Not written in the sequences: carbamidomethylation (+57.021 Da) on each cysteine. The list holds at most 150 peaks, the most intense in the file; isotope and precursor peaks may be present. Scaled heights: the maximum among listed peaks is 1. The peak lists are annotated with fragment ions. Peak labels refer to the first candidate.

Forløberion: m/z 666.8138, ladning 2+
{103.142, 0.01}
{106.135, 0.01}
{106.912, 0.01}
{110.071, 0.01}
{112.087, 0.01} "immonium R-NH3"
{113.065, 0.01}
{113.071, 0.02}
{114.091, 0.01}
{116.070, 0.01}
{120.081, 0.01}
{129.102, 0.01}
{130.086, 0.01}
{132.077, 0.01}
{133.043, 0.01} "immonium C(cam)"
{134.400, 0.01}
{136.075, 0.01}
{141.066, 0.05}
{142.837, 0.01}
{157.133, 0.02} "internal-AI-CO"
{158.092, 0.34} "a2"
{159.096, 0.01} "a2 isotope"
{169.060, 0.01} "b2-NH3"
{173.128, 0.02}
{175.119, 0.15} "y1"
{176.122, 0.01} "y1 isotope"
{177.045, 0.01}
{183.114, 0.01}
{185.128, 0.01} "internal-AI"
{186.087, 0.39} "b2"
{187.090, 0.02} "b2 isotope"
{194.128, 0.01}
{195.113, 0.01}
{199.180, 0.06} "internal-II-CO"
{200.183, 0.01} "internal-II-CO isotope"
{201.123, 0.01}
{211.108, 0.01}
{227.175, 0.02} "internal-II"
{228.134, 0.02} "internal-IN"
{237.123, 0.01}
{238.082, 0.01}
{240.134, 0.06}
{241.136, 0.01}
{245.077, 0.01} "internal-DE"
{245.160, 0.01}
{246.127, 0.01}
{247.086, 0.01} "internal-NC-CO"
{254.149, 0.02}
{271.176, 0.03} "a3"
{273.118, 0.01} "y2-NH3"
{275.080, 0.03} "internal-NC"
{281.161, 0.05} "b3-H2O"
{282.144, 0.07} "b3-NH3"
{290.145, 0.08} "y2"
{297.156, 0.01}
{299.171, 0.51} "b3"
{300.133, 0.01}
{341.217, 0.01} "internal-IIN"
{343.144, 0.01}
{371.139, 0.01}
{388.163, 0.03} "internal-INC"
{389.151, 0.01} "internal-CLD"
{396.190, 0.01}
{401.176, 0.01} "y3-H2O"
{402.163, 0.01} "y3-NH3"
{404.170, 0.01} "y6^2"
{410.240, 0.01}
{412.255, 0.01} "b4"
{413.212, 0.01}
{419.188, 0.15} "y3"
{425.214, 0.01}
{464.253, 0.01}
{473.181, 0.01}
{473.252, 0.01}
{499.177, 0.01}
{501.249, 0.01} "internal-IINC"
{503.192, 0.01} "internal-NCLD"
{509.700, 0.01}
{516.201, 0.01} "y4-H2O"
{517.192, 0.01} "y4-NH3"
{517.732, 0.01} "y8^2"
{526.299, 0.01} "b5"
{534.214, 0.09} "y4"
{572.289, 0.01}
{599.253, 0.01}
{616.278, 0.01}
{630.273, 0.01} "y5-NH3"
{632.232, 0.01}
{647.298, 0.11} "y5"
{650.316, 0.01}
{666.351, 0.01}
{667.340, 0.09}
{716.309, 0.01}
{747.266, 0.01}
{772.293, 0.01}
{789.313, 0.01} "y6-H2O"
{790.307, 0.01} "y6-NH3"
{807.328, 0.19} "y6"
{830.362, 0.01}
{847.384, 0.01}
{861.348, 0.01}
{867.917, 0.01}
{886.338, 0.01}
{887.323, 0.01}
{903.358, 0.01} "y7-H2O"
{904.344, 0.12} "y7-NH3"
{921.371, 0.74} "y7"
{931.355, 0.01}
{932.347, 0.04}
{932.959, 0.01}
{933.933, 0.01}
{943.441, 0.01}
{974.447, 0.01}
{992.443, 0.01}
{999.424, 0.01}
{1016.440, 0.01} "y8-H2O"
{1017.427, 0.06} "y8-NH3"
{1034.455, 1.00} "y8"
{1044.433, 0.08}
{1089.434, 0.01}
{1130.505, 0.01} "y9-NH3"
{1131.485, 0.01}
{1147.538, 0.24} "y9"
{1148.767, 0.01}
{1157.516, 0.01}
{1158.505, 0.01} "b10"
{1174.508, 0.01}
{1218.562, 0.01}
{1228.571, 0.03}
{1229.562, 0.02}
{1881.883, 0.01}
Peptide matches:
- NAIINCLDEDR, 99%
PTMs: only the fixed ones
Share of listed intensity explained: 86%
Bond coverage: 9 of 10
Neutral mass: 1331.613 Da

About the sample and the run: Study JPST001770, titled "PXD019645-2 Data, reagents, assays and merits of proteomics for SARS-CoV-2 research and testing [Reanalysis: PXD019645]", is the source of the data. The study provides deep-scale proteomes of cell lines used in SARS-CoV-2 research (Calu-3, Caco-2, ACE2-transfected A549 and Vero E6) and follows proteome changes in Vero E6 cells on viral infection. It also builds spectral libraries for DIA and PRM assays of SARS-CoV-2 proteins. The proteins were cleaved with trypsin. Data were collected on Orbitrap Fusion Lumos.